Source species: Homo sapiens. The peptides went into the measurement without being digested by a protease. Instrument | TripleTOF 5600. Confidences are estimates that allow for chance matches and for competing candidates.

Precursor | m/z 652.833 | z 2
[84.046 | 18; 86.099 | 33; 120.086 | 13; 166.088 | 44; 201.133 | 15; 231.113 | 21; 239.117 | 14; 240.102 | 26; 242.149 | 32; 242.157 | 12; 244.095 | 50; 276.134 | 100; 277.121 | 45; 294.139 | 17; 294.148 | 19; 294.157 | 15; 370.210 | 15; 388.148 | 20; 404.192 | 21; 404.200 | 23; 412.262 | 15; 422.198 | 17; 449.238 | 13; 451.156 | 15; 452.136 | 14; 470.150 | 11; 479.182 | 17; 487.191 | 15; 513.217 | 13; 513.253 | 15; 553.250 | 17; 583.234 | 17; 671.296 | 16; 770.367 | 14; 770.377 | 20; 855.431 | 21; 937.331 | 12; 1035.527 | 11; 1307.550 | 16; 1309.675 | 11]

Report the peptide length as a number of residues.
A total of 12 residues.

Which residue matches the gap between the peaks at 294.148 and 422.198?
A gap of 128.050 fits glutamine (Q), residue mass 128.059.

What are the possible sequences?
{"NEDGALAVLQQF": "99%"}

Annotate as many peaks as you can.
y2-18 = 276.134, b2 = 244.095, y2-17 = 277.121, y1 = 166.088, Imm-L/I = 86.099, int(GAL) = 242.149, y3-18 = 404.192, y2 = 294.148, Imm-E-18 = 84.046, b6-17 = 583.234, y3 = 422.198, b7 = 671.296, int(LQQ) = 370.210, b8 = 770.367, b5-17 = 470.150

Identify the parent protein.
Heterogeneous nuclear ribonucleoprotein Q (SYNCRIP, O60506), residues 69 to 80.

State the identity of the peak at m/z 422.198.
Assignment for m/z 422.198: y3, i.e. the last 3 residues (QQF), charge 1+.